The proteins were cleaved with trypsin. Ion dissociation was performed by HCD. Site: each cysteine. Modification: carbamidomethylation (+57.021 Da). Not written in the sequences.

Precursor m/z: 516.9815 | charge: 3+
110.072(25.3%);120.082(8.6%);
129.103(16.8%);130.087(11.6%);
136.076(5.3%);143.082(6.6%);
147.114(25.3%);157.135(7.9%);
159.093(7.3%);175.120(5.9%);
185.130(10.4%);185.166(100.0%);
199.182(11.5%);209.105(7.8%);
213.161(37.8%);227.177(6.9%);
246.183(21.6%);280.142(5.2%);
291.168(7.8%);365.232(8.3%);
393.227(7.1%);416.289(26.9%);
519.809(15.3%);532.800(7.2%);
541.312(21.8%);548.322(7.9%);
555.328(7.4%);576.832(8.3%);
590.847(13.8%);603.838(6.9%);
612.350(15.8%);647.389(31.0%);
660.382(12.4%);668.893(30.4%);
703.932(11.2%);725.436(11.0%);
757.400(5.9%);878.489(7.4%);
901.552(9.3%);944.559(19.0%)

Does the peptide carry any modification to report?
Yes, it has deamidation on N8.

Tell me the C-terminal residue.
K, that is, lysine.

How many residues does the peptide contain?
Length: 15 residues.

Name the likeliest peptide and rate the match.
VLIAAHGN[Deamidated]SLRGIVK
Probability correct: 99%

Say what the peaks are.
147.114  y1
246.183  y2
416.289  y4
944.559  y9
541.312  y10²⁺
576.832  y11²⁺
612.350  y12²⁺
668.893  y13²⁺
725.436  y14²⁺
213.161  b2
129.103  y1-H2O
130.087  y1-NH3
532.800  y10-NH3²⁺
603.838  y12-NH3²⁺
660.382  y13-NH3²⁺
185.166  a2
143.082  internal AA
157.135  internal IA-CO
185.130  internal IA
199.182  internal LI-CO
209.105  internal AH
227.177  internal LI
280.142  internal AAH
393.227  internal IAAH
110.072  imm(H)

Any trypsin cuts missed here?
The chain stayed uncut after R11, which makes 1.

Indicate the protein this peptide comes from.
Phosphoglycerate mutase 2 (PGAM2, P15259), residues 181 to 195; the same sequence is also encoded elsewhere (other genes: 1).